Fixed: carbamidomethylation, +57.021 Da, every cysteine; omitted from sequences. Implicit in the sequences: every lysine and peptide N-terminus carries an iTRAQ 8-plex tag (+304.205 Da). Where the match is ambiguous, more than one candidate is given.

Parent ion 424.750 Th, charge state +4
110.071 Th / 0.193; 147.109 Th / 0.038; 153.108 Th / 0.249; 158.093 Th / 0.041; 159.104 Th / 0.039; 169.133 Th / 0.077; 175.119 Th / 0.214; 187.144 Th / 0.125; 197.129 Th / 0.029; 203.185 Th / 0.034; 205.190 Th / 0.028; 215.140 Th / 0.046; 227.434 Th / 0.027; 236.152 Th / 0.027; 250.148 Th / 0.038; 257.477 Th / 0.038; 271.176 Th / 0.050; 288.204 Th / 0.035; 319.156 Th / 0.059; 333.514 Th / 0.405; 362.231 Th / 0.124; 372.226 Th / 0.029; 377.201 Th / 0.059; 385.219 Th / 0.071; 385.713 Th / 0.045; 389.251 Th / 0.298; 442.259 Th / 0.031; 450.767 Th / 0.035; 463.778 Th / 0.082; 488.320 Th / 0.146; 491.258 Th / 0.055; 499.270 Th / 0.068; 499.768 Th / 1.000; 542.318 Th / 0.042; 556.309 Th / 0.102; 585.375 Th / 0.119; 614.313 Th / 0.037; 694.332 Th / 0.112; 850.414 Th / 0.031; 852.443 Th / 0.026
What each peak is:
175.119: y1 +R
288.204: y2 +I
389.251: y3 +T
488.320: y4 +V
585.375: y5 +P
362.231: b1 +G
250.148: b2²⁺ +H
614.313: b3 +D
385.713: b4²⁺ +R
257.477: b4³⁺
442.259: b5²⁺ +L
499.768: b6²⁺ +D
333.514: b6³⁺
556.309: b7²⁺ +L
158.093: y1-NH3
271.176: y2-NH3
372.226: y3-NH3
236.152: y4-NH3²⁺
377.201: b4-NH3²⁺
491.258: b6-NH3²⁺
169.133: PV-CO internal
187.144: TI-CO internal
197.129: PV internal
215.140: TI internal
385.219: DRL internal
110.071: H immonium
Likeliest peptide: GHDRLDLPVTIR
Est. probability: 0.99
Mods: only the fixed ones
Molecular formula: C67[13C]7H126N23[15N]O21
Monoisotopic mass: 1694.9735 Da
Matched intensity: 80%
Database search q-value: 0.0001
Protein: Rho guanine nucleotide exchange factor 2 (ARHGEF2, A0A452F6X7)
Position in protein: 905-916
Order taken from the database: none

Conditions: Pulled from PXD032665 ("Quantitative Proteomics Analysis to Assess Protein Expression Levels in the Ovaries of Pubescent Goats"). Source species: Capra hircus. The digesting enzyme was trypsin. Data were collected on Q Exactive HF.